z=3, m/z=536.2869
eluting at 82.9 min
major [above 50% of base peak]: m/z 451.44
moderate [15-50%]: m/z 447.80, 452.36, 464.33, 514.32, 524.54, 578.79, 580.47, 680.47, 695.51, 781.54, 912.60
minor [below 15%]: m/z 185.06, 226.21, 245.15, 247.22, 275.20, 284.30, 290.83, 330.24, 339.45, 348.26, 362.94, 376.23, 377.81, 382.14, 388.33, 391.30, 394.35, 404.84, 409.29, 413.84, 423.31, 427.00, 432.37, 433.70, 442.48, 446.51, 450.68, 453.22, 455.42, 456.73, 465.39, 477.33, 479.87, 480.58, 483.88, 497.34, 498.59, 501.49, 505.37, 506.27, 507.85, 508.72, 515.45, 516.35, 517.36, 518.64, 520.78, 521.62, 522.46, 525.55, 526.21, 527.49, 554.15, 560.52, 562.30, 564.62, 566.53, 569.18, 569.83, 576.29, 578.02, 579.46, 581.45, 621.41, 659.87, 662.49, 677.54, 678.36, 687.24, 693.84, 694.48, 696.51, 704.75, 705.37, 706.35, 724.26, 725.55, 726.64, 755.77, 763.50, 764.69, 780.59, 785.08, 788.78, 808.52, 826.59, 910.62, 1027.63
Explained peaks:
451.44	y1
514.32	b6(2+)
781.54	b4
580.47	y2
695.51	y3
447.80	b5-18(2+)
680.47	b3
464.33	y5(2+)
912.60	b5
763.50	b4-18
413.84	y4(2+)
404.84	y4-18(2+)
391.30	b4(2+)
348.26	y3(2+)
456.73	b5(2+)
662.49	b3-18
290.83	y2(2+)
1027.63	b6
581.45	y2 iso1
696.51	y3 iso1
764.69	b4-18 iso1
Candidates: {"[TMTpro]-FPMTMDEK[TMTpro]": "secure"}
Modified residues: a TMTpro tag on the N-terminus and a TMTpro tag on K8; Elemental formula: C59[13C]14H117N11[15N]4O20S2; Monoisotopic mass: 1605.8392 Da; Backbone bonds with an ion: 5 of 7; Protein: Cullin-3 (CUL3, Q13618); Location: 21-28; Termini: one end was not made by the enzyme

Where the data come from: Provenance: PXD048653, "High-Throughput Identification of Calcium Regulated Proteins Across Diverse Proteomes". Sample origin: Homo sapiens. Experimental condition: strain: HEK293T; material: cell lysate, soluble fraction after heating; treatment: thermal gradient 42-62 °C (PISA). The protease here was trypsin. The peptide ions were fragmented by CID; the mass spectrometer was Orbitrap Eclipse. Fragment tolerance: 0.5 m/z.